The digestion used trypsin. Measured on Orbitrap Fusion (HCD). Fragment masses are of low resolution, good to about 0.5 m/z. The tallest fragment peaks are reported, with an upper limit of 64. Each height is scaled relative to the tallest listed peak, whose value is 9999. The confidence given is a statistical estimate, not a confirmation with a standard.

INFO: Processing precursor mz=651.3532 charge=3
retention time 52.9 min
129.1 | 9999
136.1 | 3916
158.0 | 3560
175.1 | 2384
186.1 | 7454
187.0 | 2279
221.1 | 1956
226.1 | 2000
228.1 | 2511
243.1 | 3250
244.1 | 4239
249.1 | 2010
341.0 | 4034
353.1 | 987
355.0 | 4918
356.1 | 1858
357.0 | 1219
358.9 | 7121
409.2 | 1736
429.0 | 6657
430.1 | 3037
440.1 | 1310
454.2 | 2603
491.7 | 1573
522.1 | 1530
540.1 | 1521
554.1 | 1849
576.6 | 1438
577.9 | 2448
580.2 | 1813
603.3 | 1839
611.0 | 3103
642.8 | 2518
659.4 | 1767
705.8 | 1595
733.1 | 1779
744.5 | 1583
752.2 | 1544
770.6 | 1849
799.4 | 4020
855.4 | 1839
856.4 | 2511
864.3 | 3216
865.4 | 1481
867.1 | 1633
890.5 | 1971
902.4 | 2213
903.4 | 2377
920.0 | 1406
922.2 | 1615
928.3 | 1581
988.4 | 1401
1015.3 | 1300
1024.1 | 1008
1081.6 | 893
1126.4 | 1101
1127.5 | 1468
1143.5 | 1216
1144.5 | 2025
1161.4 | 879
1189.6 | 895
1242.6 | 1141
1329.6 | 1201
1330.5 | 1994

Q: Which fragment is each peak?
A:
y1-18 129.1
a2 158.0
b2 186.1
y2-18 or b3-17 226.1
b3 243.1
y2 244.1
b12^2 576.6
y14^2 770.6
y15^2 799.4
y16^2 or b17^2 855.4
y8 902.4
b18^2 903.4
y10 1143.5
y11 1242.6
y12 1329.6

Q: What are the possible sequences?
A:
- NAGLGPLSVQITDQEGKPK	99%

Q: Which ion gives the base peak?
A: m/z 129.1: y1-18, the last residue (K), charge 1+ after loss of water.